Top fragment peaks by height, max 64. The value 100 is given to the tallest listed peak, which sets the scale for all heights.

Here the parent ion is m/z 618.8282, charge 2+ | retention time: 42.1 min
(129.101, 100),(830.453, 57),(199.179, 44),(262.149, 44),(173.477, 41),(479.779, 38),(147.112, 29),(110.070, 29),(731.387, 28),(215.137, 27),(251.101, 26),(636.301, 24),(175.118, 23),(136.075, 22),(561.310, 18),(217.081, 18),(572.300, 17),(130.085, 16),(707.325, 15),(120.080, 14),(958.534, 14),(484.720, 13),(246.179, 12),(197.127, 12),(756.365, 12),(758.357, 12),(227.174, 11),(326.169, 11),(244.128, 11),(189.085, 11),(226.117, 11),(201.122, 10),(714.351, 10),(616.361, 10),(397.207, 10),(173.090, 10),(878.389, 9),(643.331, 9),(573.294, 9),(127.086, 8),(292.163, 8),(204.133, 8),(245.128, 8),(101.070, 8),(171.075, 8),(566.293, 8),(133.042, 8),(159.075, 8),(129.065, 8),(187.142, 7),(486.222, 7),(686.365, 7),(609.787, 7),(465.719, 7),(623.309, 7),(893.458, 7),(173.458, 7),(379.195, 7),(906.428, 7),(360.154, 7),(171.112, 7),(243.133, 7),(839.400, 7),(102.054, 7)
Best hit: DYKVDQEIVK
Match confidence: firm
Modified residues: none
Formula: C55H89N13O19
Monoisotopic mass: 1235.6398 Da
Backbone bonds with an ion: 8 of 9
Neutral mass: 1235.642 Da
Ions assigned: 129.10 y1-H2O, 830.45 y7, 479.78 y8^2+, 147.11 y1, 731.39 y6, 251.10 a2, 136.08 imm(Y), 561.31 y9^2+, 130.09 y1-NH3, 246.18 y2, 616.36 y5, 878.39 b7, 101.07 imm(Q), 379.20 a3, 102.05 imm(E)

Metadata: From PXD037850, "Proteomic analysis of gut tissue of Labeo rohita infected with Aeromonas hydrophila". The sample under study is from Labeo rohita. Conditions of this sample: material: intestine tissue; treatment: vehicle (PBS injection); time: 48 hours post infection. Proteolysis: trypsin. MS2 spectra: HCD, acquired on Orbitrap Fusion.